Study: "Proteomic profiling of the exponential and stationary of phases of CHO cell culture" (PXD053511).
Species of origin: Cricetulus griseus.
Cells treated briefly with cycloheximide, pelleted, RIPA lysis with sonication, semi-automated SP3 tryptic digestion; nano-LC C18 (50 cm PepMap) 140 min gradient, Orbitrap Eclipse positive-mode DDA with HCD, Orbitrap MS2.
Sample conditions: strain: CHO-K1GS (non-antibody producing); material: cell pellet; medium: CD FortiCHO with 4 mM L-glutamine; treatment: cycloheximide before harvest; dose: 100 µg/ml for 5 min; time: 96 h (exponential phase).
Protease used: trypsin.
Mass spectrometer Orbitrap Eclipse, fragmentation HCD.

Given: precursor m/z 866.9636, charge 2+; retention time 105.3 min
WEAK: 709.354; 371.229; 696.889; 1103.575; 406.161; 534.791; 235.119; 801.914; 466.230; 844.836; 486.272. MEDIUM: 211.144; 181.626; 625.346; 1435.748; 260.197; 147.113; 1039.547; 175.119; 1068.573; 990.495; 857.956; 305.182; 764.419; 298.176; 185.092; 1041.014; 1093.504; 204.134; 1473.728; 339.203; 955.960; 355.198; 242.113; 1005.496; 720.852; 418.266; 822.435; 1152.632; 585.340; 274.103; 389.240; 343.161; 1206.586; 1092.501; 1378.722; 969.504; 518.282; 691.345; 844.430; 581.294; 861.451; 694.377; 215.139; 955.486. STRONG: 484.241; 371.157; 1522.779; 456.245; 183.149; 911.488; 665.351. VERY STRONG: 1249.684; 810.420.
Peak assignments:
147.113,y1 +K
260.197,y2 +I
389.240,y3 +E
518.282,y4 +E
665.351,y5 +F
764.419,y6 +V
911.488,y7 +F
456.245,y7^2
1039.547,y8 +Q
1152.632,y9 +L
1249.684,y10 +P
625.346,y10^2
1378.722,y11 +E
1435.748,y12 +G
1522.779,y13 +S
810.420,y14^2 +P
211.144,b2 +LP
298.176,b3 +S
355.198,b4 +G
484.241,b5 +E
581.294,b6 +P
694.377,b7 +L
822.435,b8 +Q
969.504,b9 +F
1068.573,b10 +V
1473.728,b13 +FEE
371.229,y3-H2O
801.914,y14-NH3^2
466.230,b5-H2O
183.149,a2
857.956,parent-H2O^2
185.092,internal PS
242.113,internal PSG
274.103,internal SGE
339.203,internal PLQ
371.157,internal PSGE
406.161,internal FEE
486.272,internal PLQF
585.340,internal PLQFV
Peptide call: LPSGEPLQFVFEEIK
Match probability: 0.99
PTMs: none
Formula: C82H125N17O24
Cleavages seen: 14 of 14
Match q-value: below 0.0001
Residues whose order the peaks leave open: none